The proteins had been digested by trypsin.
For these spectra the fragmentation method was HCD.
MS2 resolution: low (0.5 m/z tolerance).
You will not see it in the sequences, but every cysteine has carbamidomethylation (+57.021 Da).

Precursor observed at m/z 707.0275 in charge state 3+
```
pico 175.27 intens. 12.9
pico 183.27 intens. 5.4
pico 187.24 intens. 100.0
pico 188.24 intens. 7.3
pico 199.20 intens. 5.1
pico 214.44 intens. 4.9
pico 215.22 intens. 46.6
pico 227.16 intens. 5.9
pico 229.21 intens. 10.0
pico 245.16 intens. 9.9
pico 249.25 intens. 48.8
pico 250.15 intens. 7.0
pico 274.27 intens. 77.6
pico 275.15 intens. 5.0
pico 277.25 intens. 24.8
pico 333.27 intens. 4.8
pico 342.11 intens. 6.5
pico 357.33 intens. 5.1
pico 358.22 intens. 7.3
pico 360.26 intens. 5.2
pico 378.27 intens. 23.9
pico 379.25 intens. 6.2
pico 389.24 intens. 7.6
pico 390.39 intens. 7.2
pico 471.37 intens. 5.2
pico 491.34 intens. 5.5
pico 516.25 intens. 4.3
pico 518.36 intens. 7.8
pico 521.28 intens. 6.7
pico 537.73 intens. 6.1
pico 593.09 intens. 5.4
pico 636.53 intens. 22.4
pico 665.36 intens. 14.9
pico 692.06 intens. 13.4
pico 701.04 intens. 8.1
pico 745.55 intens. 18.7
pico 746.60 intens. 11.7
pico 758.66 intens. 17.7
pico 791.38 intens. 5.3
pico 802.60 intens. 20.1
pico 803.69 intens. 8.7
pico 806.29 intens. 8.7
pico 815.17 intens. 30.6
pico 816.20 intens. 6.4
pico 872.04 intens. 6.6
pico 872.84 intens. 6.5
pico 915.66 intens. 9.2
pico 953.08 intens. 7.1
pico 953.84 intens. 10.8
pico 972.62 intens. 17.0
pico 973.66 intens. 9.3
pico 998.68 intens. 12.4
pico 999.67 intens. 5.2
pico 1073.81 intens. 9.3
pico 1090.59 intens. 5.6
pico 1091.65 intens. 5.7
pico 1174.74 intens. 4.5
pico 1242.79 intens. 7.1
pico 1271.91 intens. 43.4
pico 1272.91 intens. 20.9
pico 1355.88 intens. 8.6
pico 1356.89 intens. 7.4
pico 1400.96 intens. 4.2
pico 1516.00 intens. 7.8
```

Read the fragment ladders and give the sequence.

The precursor appears at m/z 707.0275 with charge 3+; its neutral mass is 2118.061 Da.

Reading from the C-terminal end, the y series starts at water plus a proton (19.018):
y1 175.27: +156.25 = R
y2 274.27: +99.00 = V
y3 389.24: +114.97 = D
y4 518.36: +129.12 = E
y5 665.36: +147.00 = F
y6 802.60: +137.24 = H
y7 915.66: +113.06 = L/I
y8 972.62: +56.96 = G
y9 1073.81: +101.19 = T
y10 1174.74: +100.93 = T
y11 1271.91: +97.17 = P
y12 1400.96: +129.05 = E
y13 1516.00: +115.04 = D
Delta mass, final y ion to intact peptide (MH+): 603.07 = an unread stretch

b series, reading in from the N-terminus, initial value a proton (1.007):
b2 215.22: +214.21 = a mass that would fit D + V, or L/I + T
b3 378.27: +163.05 = Y
b4 491.34: +113.07 = L/I

Across the two ladders, b 491.34 to the complement of y 1516.00: 112.74 = L/I

Reading, N- to C-terminus: <214.21>YLLDEPTTGLHFEDVR (unresolved stretches are given as masses). L is written for L/I.

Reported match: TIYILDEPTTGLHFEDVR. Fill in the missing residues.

Gap 214.21 -> TI (214.132)
Total: 2118.063 Da calculated, 2118.061 Da from the precursor.

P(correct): 99%
Labelled peaks:
- 175.27: y1
- 274.27: y2
- 389.24: y3
- 518.36: y4
- 665.36: y5
- 333.27: y5++
- 802.60: y6
- 915.66: y7
- 972.62: y8
- 1073.81: y9
- 1174.74: y10
- 1271.91: y11
- 636.53: y11++
- 1400.96: y12
- 701.04: y12++
- 1516.00: y13
- 758.66: y13++
- 815.17: y14++
- 953.08: y16++
- 215.22: b2
- 378.27: b3
- 491.34: b4
- 692.06: y12-H2O++
- 806.29: y14-H2O++
- 187.24: a2
- 379.25: b3 13C
- 803.69: y6 13C
- 973.66: y8 13C
- 1272.91: y11 13C